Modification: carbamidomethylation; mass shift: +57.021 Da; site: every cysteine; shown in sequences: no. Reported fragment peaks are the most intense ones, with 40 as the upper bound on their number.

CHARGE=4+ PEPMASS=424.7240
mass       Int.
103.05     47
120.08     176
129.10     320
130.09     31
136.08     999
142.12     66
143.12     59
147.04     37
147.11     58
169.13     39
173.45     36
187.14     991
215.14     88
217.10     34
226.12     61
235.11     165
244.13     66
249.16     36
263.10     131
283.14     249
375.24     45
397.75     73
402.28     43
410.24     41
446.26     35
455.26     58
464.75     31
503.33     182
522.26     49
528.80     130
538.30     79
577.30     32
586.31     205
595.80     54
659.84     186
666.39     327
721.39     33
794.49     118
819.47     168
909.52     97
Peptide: TIYFDFDKYTVRK
Estimated probability: 0.99
Elemental formula: C81H118N18O22 | Calculated mass: 1694.8668 Da | Intensity explained: 79% | Cleavages seen: 10 of 12 | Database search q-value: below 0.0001 | From protein: Peptidoglycan-associated lipoprotein (pal, A0AA86ALS5) | Location: 60-72 | Species: Sulfurospirillum multivorans | Measured neutral mass: 1694.867 Da
Interpreted peaks: 120.08 imm(F), 129.10 y1-H2O, 130.09 y1-NH3, 136.08 imm(Y), 147.11 y1, 187.14 a2, 215.14 b2, 235.11 internal FD-CO, 244.13 internal DK, 263.10 internal FD, 397.75 y6 2+, 402.28 y3, 446.26 y7-H2O 2+, 455.26 y7 2+, 503.33 y4, 528.80 y8 2+, 577.30 y9-H2O 2+, 586.31 y9 2+, 659.84 y10 2+, 666.39 y5, 794.49 y6, 909.52 y7

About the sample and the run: Species in the dataset: Sulfurospirillum multivorans and Sulfurospirillum cavolei NBRC 109482. Experimental condition: material: cells; extract: crude extract, short SDS gel cleanup. Enzymatic digestion was performed using trypsin. The peptide ions were fragmented by HCD; the mass spectrometer was Orbitrap Fusion.